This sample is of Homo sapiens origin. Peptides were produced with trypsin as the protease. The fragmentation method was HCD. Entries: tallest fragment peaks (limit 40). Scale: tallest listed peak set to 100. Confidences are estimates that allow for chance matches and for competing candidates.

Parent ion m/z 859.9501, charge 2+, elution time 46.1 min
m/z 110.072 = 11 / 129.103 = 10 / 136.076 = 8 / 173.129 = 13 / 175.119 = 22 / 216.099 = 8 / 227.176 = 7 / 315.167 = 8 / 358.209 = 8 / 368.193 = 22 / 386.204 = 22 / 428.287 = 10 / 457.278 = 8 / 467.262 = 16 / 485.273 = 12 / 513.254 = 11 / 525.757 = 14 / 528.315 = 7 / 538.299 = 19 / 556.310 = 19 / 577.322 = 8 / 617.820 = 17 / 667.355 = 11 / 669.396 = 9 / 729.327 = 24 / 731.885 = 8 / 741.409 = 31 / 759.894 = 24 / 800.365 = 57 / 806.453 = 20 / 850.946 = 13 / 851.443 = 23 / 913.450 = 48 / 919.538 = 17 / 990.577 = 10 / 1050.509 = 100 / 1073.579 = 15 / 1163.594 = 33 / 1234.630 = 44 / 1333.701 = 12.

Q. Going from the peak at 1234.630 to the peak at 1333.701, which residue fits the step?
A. Taking the difference yields 99.071, in agreement with valine (V), residue mass 99.068.

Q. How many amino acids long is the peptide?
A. It contains 17 residues.

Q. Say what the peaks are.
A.
175.119  y1
513.254  y4
729.327  y6
800.365  y7
913.450  y8
1050.509  y9
525.757  y9++
1163.594  y10
1234.630  y11
617.820  y11++
1333.701  y12
667.355  y12++
759.894  y15++
315.167  b4
386.204  b5
485.273  b6
556.310  b7
669.396  b8
806.453  b9
919.538  b10
990.577  b11
368.193  b5-H2O
467.262  b6-H2O
538.299  b7-H2O
173.129  a2
358.209  a5
457.278  a6
528.315  a7
850.946  precursor-H2O++
851.443  precursor-NH3++
110.072  H immonium

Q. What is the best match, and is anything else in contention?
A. SLGGAVAIHLASENSHR
Confidence in the match: very high, 99%

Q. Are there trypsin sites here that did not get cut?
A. No.

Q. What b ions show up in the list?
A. b4, b5, b6, b7, b8, b9, b10 and b11.

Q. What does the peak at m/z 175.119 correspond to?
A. Ion y1 is the peak at m/z 175.119: the last residue (R), charge 1+.

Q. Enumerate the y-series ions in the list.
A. y1, y4, y6, y7, y8, y9, y10, y11, y12 and y15.